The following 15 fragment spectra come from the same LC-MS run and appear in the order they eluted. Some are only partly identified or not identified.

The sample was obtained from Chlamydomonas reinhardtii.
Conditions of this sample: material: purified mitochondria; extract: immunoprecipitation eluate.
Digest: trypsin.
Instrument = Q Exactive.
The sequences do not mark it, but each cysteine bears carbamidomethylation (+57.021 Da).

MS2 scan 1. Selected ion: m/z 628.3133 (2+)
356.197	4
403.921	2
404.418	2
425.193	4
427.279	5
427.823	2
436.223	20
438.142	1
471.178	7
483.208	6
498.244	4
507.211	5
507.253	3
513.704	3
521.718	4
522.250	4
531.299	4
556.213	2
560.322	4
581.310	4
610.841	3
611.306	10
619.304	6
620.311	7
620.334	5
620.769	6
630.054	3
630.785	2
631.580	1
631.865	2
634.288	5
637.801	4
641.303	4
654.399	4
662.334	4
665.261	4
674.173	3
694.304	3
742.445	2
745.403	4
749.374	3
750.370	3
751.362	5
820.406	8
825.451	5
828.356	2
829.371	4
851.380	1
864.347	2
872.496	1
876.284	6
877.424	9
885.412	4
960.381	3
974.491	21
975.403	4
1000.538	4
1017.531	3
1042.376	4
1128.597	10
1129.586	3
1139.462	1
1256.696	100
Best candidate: (-17.03)-QLGPGASEEEKK
Estimated confidence: 90%
Annotation: 436.22: b5 | 507.25: b6 | 619.30: precursor-H2O²⁺ | 662.33: y5 | 749.37: y6 | 820.41: y7 | 877.42: y8 | 974.49: y9

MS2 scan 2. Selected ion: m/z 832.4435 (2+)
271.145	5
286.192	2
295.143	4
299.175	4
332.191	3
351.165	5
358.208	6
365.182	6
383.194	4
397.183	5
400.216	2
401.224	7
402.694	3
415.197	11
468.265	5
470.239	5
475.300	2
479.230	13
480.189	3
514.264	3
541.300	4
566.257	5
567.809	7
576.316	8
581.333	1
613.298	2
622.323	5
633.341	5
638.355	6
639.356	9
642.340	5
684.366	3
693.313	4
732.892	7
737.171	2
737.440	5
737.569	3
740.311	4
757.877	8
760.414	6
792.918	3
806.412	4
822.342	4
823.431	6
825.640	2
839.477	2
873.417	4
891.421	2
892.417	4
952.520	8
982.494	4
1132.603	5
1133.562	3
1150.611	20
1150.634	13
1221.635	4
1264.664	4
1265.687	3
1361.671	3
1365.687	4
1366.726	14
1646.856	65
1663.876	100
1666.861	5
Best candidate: QAVTNPTNTVYATKR
Estimated confidence: 99%
Annotation: 286.19: y2-NH3 | 299.18: b3 | 383.19: b4-NH3 | 400.22: b4 | 475.30: y4 | 514.26: b5 | 638.36: y5 | 732.89: y13²⁺ | 737.44: y6 | 823.43: precursor-H2O²⁺ | 952.52: y8 | 1132.60: y10-H2O | 1150.61: y10 | 1264.66: y11 | 1361.67: b13 | 1365.69: y12 | 1663.88: precursor

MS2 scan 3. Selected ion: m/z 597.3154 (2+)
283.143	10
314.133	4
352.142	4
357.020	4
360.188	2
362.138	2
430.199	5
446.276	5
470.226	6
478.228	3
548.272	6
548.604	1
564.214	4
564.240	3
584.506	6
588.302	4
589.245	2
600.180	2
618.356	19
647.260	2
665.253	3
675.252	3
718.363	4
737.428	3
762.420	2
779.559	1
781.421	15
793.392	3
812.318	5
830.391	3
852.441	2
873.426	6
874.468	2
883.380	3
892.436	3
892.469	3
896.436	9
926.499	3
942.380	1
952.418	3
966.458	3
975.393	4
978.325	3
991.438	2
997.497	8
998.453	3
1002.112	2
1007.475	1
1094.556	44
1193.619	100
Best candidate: VPTDYATGTLR
Estimated confidence: 99%
Annotation: 314.13: internal PTD | 446.28: y4 | 588.30: precursor-H2O²⁺ | 618.36: y6 | 781.42: y7 | 896.44: y8 | 997.50: y9 | 1094.56: y10 | 1193.62: precursor

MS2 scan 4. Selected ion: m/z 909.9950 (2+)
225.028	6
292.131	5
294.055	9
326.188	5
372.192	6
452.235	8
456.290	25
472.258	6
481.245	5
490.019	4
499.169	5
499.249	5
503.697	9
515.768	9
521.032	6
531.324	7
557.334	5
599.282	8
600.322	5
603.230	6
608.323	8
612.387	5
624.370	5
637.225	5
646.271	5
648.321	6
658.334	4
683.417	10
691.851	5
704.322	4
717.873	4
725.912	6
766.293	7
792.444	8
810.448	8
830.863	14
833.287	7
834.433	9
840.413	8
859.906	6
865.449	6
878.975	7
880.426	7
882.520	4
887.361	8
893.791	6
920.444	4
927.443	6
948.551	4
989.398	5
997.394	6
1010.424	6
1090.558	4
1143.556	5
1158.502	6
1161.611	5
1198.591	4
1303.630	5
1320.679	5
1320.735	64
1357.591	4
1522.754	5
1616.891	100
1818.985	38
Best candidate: TTPAQPGGVQAQAGVPAIR
Estimated confidence: 90%
Annotation: 456.29: y4 | 481.25: b5-H2O | 499.25: b5 | 612.39: y6 | 683.42: y7 | 882.52: y9 | 920.44: b10-NH3 | 1320.74: y14 | 1616.89: y17 | 1818.99: precursor

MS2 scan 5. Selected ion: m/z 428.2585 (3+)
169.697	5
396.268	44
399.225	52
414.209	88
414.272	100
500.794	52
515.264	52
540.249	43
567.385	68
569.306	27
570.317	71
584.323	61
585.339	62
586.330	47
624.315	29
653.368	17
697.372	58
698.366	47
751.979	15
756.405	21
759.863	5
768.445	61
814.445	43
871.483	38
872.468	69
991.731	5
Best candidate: IGLKGPMATPIGK
Estimated confidence: 90%
Annotation: 414.27: y4 | 585.34: y12²⁺ | 768.45: b8 | 814.45: y8 | 871.48: y9

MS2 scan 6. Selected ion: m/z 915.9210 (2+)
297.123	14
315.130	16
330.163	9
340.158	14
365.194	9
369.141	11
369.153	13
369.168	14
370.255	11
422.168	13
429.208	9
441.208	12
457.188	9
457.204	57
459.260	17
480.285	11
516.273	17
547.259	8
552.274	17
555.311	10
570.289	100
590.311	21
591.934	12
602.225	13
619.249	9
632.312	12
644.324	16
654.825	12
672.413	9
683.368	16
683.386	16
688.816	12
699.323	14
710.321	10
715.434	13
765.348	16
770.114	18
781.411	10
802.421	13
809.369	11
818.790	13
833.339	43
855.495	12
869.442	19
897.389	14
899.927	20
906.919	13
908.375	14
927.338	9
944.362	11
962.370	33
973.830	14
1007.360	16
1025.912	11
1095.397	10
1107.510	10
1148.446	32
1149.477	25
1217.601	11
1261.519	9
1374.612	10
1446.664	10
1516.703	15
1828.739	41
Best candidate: GEQAALIWEGNDENER
Estimated confidence: 90%
Annotation: 297.12: b3-H2O | 315.13: b3 | 369.14: b4-NH3 | 429.21: a5 | 457.20: b5 | 552.27: b6-H2O | 570.29: b6 | 683.37: b7 | 833.34: y7 | 869.44: b8 | 906.92: precursor-H2O²⁺ | 944.36: y8-H2O | 962.37: y8 | 1148.45: y9 | 1374.61: y11 | 1516.70: y13

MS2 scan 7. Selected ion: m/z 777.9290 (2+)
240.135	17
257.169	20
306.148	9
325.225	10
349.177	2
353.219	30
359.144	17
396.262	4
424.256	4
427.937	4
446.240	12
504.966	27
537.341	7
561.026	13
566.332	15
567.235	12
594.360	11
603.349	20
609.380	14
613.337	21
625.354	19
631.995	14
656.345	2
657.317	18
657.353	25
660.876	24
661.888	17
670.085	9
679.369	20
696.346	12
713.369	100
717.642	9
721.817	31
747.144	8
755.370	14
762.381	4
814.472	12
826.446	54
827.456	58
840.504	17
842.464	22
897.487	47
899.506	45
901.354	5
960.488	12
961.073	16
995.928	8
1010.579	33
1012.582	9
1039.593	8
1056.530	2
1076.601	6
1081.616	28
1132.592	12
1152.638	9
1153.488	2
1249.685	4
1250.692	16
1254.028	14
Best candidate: AYAPAALALGPQQQR
Estimated confidence: 99%
Annotation: 240.14: internal APA | 306.15: b3 | 353.22: internal PAAL | 424.26: internal PAALA | 537.34: internal PAALAL | 625.35: y12²⁺ | 656.35: y5 | 660.88: y13²⁺ | 696.35: y6-NH3 | 713.37: y6 | 826.45: y7 | 842.46: b9 | 897.49: y8 | 899.51: b10 | 1010.58: y9 | 1081.62: y10 | 1152.64: y11 | 1249.69: y12

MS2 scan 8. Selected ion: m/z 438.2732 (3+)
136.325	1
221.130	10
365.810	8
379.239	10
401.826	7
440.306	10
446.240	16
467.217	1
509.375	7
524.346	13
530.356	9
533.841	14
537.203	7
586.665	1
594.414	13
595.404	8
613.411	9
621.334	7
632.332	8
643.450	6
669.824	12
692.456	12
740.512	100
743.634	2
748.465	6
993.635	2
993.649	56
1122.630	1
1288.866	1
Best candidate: TFAPGVPLKVVGK
Estimated confidence: 90%
Annotation: 221.13: a2 | 530.36: y5 | 643.45: y6 | 740.51: y7 | 993.65: y10

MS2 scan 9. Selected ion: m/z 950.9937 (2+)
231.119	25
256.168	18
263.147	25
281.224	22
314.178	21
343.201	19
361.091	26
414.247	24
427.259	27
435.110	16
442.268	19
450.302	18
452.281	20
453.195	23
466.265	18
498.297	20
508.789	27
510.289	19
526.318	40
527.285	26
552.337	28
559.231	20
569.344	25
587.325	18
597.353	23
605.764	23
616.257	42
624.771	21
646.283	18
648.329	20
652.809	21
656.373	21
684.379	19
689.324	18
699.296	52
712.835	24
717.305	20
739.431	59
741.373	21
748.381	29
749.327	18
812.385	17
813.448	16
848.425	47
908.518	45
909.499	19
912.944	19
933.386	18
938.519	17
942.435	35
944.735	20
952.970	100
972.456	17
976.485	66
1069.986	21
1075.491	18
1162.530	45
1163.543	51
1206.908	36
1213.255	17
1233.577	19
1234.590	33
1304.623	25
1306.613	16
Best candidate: VLEALAAAGEGATSAASGAAGR
Estimated confidence: 90%
Annotation: 526.32: b5 | 597.35: b6 | 652.81: y16²⁺ | 739.43: b8 | 848.43: y10 | 976.49: y12 | 1162.53: y14 | 1163.54: y14 iso1 | 1233.58: y15 | 1304.62: y16

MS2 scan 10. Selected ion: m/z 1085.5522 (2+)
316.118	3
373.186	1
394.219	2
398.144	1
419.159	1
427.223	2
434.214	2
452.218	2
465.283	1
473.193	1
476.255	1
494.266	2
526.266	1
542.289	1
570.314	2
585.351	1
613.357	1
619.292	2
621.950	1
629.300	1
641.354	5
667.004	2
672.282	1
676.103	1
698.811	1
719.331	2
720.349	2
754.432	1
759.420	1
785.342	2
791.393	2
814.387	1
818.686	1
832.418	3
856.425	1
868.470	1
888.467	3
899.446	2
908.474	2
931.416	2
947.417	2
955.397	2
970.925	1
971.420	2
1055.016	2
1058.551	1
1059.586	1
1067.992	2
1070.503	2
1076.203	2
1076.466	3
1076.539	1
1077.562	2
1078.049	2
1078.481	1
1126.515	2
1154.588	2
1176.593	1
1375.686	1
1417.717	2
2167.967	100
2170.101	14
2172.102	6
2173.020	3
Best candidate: SATSPFQLVSTYPPPADHVR
Estimated confidence: 60%
Not ruled out: something unlisted 40%
Annotation: 394.22: y3-NH3 | 526.27: y4 | 719.33: b7 | 832.42: b8 | 888.47: y8 | 1076.54: precursor-H2O²⁺ | 2170.10: precursor

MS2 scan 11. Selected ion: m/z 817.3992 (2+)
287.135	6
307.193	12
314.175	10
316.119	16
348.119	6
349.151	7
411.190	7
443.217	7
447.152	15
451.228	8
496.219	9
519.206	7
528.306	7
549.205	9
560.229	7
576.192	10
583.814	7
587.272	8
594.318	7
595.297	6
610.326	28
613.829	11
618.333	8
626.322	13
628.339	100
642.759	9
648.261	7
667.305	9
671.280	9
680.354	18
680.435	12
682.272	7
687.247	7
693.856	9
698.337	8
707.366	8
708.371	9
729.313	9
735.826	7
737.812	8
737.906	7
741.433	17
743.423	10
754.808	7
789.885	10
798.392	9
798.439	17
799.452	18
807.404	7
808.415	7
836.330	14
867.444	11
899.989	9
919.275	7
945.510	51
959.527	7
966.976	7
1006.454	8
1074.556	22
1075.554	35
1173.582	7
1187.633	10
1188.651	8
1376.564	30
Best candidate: MDEALEFGLPGVAER
Estimated confidence: 90%
Annotation: 287.14: y2-NH3 | 348.12: a3 | 447.15: b4 | 560.23: b5 | 594.32: y11²⁺ | 610.33: y6-H2O | 628.34: y6 | 671.28: b6-H2O | 741.43: y7 | 798.44: y8 | 836.33: b7 | 945.51: y9 | 1006.45: b9 | 1074.56: y10 | 1187.63: y11

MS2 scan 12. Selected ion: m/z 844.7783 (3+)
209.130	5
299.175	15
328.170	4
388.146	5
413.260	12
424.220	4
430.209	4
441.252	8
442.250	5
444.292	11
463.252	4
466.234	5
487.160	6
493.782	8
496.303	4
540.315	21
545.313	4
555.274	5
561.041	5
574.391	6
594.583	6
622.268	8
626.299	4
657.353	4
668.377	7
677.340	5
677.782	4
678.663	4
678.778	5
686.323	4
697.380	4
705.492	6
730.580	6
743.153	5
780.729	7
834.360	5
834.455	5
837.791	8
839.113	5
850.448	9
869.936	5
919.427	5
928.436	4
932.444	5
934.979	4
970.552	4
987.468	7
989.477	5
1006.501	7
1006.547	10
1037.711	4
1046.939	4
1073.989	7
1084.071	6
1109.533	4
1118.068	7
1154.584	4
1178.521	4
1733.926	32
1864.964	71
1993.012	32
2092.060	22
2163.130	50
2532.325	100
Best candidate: LNAAAVQMPIGLEDAHSGVVDLVGR
Estimated confidence: 90%
Annotation: 299.18: b3 | 424.22: b5-NH3 | 441.25: b5 | 442.25: y9-H2O²⁺ | 444.29: y4 | 540.32: b6 | 668.38: b7 | 677.34: y13²⁺ | 839.11: precursor-NH3³⁺ | 1733.93: y17 | 1864.96: y18 | 1993.01: y19 | 2092.06: y20 | 2163.13: y21 | 2532.33: precursor

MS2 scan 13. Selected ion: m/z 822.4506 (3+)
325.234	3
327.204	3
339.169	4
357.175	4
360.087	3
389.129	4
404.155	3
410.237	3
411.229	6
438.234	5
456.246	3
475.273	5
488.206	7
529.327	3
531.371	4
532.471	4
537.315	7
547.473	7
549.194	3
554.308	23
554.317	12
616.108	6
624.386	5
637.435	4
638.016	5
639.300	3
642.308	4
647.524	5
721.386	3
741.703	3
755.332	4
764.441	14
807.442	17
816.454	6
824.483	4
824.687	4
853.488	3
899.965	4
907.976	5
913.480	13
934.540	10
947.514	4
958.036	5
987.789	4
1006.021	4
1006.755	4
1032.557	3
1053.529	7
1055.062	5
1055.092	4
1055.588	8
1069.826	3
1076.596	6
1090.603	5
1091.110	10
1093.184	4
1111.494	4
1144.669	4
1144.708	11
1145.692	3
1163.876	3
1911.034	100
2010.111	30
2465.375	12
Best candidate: EGVAVVPSIPEDQPLAVPIHIER
Estimated confidence: 90%
Annotation: 327.20: internal GVAV | 339.17: b4-H2O | 357.18: b4 | 410.24: internal QPLA | 438.23: b5-H2O | 456.25: b5 | 554.31: y4 | 639.30: internal PSIPED | 721.39: b8-H2O | 764.44: y6 | 807.44: y14²⁺ | 816.45: precursor-H2O³⁺ | 934.54: y8 | 947.51: y17-NH3²⁺ | 1055.09: y19²⁺ | 1055.59: y19²⁺ iso1 | 1090.60: y20²⁺ | 1091.11: y20²⁺ iso1 | 1144.67: y10 | 1911.03: y17 | 2010.11: y18

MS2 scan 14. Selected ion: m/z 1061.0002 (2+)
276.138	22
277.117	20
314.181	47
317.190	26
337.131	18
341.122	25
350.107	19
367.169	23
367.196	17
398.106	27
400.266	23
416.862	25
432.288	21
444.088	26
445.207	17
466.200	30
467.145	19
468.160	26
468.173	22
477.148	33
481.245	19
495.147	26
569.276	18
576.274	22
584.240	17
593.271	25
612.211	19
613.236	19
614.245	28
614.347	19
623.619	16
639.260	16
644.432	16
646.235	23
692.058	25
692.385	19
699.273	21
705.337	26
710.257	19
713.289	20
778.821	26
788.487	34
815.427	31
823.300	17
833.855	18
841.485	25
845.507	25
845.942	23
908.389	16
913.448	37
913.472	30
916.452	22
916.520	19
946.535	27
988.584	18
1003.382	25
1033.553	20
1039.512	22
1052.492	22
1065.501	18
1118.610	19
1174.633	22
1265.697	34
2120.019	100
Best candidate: M(+15.99)DSYVDEFMAAGGSLVTLAK
Estimated confidence: 90%
Annotation: 350.11: b3 | 432.29: y4 | 495.15: b4-H2O | 644.43: y6 | 788.49: y8 | 845.51: y9 | 1003.38: b8 | 1052.49: precursor-NH3²⁺ | 1118.61: y12 | 1265.70: y13

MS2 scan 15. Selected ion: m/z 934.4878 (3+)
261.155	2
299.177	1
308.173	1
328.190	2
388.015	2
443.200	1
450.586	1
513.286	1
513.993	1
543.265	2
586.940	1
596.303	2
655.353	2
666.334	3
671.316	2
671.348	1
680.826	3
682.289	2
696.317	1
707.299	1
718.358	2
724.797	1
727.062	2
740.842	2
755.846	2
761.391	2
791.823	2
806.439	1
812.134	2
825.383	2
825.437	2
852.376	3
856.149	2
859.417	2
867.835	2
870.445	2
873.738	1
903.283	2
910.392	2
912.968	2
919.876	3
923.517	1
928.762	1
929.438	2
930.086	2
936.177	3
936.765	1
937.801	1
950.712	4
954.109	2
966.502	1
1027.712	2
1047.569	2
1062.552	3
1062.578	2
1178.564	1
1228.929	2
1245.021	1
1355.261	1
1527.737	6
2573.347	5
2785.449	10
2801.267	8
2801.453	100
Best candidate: EVVAGHDGTWVAHPALVPIAMEIFNK
Estimated confidence: 60%
Not ruled out: something unlisted 40%
Annotation: 261.16: y2 | 328.19: b3 | 671.32: b13-H2O²⁺ | 870.45: b17²⁺ | 966.50: b19-H2O²⁺ | 1047.57: y19²⁺ | 1062.58: y9 | 1527.74: b15 | 2573.35: y24 | 2801.45: precursor